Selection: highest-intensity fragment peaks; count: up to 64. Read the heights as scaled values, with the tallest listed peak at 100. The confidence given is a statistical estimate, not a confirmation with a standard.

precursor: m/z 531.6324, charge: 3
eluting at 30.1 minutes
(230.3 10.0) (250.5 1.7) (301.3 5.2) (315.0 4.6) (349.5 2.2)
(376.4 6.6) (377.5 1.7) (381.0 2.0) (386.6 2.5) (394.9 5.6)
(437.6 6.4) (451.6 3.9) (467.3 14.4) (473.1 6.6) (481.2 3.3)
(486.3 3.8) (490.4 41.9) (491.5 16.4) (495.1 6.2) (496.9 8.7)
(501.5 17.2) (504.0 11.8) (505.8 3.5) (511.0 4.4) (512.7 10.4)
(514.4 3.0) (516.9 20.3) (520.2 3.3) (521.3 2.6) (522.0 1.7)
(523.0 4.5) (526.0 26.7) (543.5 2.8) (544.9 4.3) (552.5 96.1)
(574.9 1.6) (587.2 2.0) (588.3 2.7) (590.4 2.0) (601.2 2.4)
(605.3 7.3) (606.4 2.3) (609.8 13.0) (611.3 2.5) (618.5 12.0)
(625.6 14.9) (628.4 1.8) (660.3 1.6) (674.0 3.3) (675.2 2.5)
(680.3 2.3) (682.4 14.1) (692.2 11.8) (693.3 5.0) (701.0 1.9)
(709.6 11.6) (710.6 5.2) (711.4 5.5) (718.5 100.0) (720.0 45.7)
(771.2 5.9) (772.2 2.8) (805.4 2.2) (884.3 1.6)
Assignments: 376.4 -> y1; 490.4 -> y2; 605.3 -> y3; 692.2 -> y4; 805.4 -> y5; 552.5 -> b7^2; 609.8 -> b8^2; 588.3 -> y3-17; 526.0 -> parent-18^3; 377.5 -> y1 isotope; 491.5 -> y2 isotope; 606.4 -> y3 isotope; 693.3 -> y4 isotope
Rank 1: [+229.1629]-IREC[+57.0215]ISDNK[+229.1629], probability 99%
PTMs: a TMT 6/10/11-plex tag on the N-terminus, carbamidomethylation on C4 and a TMT 6/10/11-plex tag on K9
Molecular formula: C61[13C]8H119N17[15N]2O21S
Calculated monoisotopic mass: 1591.8758 Da
Precursor error: -0.3 ppm
Bond coverage: 5 of 8
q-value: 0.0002
From protein: Microtubule-actin cross-linking factor 1, isoforms 6/7 (Macf1, Q69ZZ9)
Measured neutral mass: 1591.875 Da
Stretches of unproven order: I1-C4

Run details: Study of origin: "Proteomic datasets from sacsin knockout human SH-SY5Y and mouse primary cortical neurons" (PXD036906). Taxon: Mus musculus. Digestion: trypsin. Peptide fragmentation: CID. Fragment m/z values are accurate only to about 0.5.